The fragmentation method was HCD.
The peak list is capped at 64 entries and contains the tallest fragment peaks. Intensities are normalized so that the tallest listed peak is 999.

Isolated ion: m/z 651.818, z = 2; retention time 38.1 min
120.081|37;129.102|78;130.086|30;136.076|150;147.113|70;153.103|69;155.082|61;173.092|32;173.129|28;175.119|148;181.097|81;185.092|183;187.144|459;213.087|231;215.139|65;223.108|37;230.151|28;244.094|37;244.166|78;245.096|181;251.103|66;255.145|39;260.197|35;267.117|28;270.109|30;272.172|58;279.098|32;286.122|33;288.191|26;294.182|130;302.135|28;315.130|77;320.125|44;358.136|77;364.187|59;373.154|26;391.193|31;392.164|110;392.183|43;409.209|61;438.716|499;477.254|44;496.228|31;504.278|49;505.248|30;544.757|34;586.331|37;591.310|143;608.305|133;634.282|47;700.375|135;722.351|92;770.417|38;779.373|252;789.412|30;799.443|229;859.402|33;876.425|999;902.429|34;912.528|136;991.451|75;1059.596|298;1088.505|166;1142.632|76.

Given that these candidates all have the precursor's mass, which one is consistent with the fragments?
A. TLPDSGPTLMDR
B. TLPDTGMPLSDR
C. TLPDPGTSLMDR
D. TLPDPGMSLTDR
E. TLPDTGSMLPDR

Option D. Matched b and y fragment ions: 8 for A, 8 for B, 10 for C, 13 for D and 8 for E.

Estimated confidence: 0.90
Assignments: 175.119 y_1, 391.193 y_3, 504.278 y_4, 591.310 y_5, 722.351 y_6, 779.373 y_7, 876.425 y_8, 438.716 y_8 2+, 991.451 y_9, 496.228 y_9 2+, 1088.505 y_10, 544.757 y_10 2+, 215.139 b_2, 859.402 y_8-NH3, 294.182 b_3-H2O, 409.209 b_4-H2O, 187.144 a_2, 155.082 PG internal, 185.092 PD-CO internal, 213.087 PD internal, 270.109 DPG internal, 286.122 PGM internal, 373.154 PGMS internal